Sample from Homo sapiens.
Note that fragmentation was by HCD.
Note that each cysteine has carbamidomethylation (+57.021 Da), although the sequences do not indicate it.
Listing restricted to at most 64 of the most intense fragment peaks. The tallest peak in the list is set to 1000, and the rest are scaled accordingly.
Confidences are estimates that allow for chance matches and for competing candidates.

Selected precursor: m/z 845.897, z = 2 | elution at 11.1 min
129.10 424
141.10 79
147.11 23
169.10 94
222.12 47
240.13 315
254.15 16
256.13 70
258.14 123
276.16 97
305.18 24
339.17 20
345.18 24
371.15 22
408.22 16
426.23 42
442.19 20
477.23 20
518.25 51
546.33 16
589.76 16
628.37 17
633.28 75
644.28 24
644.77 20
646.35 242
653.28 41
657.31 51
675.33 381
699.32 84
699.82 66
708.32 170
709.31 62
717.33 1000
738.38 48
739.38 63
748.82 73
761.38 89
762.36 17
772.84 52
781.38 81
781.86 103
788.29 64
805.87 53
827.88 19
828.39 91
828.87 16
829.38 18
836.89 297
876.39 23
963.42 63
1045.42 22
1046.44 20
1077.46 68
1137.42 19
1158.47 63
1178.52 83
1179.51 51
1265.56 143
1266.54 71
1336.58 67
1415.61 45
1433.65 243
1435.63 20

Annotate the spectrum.
129.10 (y1-H2O), 141.10 (int(PA-CO)), 147.11 (y1), 169.10 (int(PA)), 240.13 (b2-H2O), 256.13 (int(PAS)), 258.14 (b2), 276.16 (y2), 408.22 (b4-H2O), 426.23 (b4), 589.76 (y10 2+), 633.28 (y11 2+), 646.35 (y5), 699.32 (b13-H2O 2+), 699.82 (b13-NH3 2+), 708.32 (b13 2+), 717.33 (y13 2+), 761.38 (y6), 772.84 (b14 2+), 781.38 (y14 2+), 836.89 (prec-H2O 2+), 876.39 (y7), 963.42 (y8), 1045.42 (b10), 1178.52 (y10), 1265.56 (y11), 1336.58 (y12), 1433.65 (y13)

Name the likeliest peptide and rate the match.
EKPASTNSDDVRDEK (confidence 99%)